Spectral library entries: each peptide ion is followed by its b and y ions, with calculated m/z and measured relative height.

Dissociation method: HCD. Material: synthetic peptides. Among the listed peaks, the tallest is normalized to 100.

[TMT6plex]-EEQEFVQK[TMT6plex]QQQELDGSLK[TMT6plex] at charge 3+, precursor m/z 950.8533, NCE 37
#1 mz 359.213 intens 31 <b1+>
#2 mz 376.276 intens 53 <y1+>
#3 mz 488.255 intens 29 <b2+>
#4 mz 489.360 intens 20 <y2+>
#5 mz 576.392 intens 10 <y3+>
#6 mz 616.314 intens 19 <b3+>
#7 mz 633.413 intens 100 <y4+>
#8 mz 738.909 intens 22 <b8++>
#9 mz 745.357 intens 35 <b4+>
#10 mz 748.440 intens 24 <y5+>
#11 mz 802.938 intens 22 <b9++>
#12 mz 861.524 intens 20 <y6+>
#13 mz 866.504 intens 9 <y11++>
#14 mz 866.967 intens 21 <b10++>
#15 mz 892.425 intens 31 <b5+>
#16 mz 930.533 intens 10 <y12++>
#17 mz 930.996 intens 21 <b11++>
#18 mz 980.067 intens 6 <y13++>
#19 mz 990.567 intens 14 <y7+>
#20 mz 991.493 intens 20 <b6+>
#21 mz 995.518 intens 20 <b12++>
#22 mz 1052.060 intens 6 <b13++>
#23 mz 1053.602 intens 6 <y14++>
#24 mz 1109.573 intens 24 <b14++>
#25 mz 1118.123 intens 2 <y15++>
#26 mz 1118.625 intens 12 <y8+>
#27 mz 1119.552 intens 16 <b7+>
#28 mz 1138.084 intens 2 <b15++>
#29 mz 1182.152 intens 6 <y16++>
#30 mz 1246.684 intens 9 <y9+>
#31 mz 1374.743 intens 5 <y10+>

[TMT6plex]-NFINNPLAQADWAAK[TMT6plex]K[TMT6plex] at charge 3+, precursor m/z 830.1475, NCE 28
#1 mz 344.213 intens 9 <b1+>
#2 mz 367.270 intens 4 <y2++>
#3 mz 376.276 intens 21 <y1+>
#4 mz 402.789 intens 6 <y3++>
#5 mz 438.308 intens 7 <y4++>
#6 mz 491.282 intens 10 <b2+>
#7 mz 531.347 intens 100 <y5++>
#8 mz 588.861 intens 8 <y6++>
#9 mz 604.366 intens 13 <b3+>
#10 mz 624.379 intens 5 <y7++>
#11 mz 688.409 intens 11 <y8++>
#12 mz 718.409 intens 9 <b4+>
#13 mz 723.927 intens 11 <y9++>
#14 mz 733.534 intens 7 <y2+>
#15 mz 804.571 intens 15 <y3+>
#16 mz 828.995 intens 30 <y11++>
#17 mz 832.451 intens 36 <b5+>
#18 mz 875.608 intens 15 <y4+>
#19 mz 886.017 intens 8 <y12++>
#20 mz 943.038 intens 17 <y13++>
#21 mz 999.580 intens 7 <y14++>
#22 mz 1042.588 intens 6 <b7+>
#23 mz 1057.083 intens 11 <b15++>
#24 mz 1061.687 intens 7 <y5+>
#25 mz 1073.115 intens 5 <y15++>
#26 mz 1113.625 intens 9 <b8+>
#27 mz 1176.714 intens 6 <y6+>
#28 mz 1241.684 intens 2 <b9+>
#29 mz 1247.751 intens 4 <y7+>
#30 mz 1375.810 intens 4 <y8+>
#31 mz 1427.748 intens 14 <b11+>
#32 mz 1446.847 intens 3 <y9+>